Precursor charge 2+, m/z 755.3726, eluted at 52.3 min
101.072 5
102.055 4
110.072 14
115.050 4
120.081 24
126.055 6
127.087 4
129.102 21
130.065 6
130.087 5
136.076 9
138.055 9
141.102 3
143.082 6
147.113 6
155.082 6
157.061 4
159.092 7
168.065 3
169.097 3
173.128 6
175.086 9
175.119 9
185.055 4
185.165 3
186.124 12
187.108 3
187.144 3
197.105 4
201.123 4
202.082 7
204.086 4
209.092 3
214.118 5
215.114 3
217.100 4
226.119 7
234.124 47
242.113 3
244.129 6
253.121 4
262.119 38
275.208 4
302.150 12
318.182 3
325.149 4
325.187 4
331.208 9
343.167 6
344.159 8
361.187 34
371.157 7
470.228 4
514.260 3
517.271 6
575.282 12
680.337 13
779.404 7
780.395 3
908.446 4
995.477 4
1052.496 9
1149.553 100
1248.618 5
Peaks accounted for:
ion	m/z
immonium E	102.055
immonium F	120.081
int(PG-CO)	127.087
immonium Y	136.076
int(PG)	155.082
y1	175.119
a2	234.124
int(PGS)	242.113
b2	262.119
y2	331.208
b3-NH3	344.159
b3	361.187
int(PGSE)	371.157
int(PGSEV)	470.228
y4	517.271
y10(2+)	575.282
y5	680.337
y6	779.404
y7	908.446
y8	995.477
y9	1052.496
y10	1149.553
y11	1248.618
First choice: NFVPGSEVYGEK[Formyl]R - 0.90
Modifications: formylation on K12; Monoisotopic mass: 1508.7260 Da; Mass error: +3.1 ppm; Share of listed intensity explained: 61%; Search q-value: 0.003; Taxon: Drosophila melanogaster; Order taken from the database: N1-F2, G10-E11

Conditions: Taxon: Drosophila melanogaster. Cleavage enzyme: trypsin. The peptide ions were fragmented by HCD; the mass spectrometer was Q Exactive.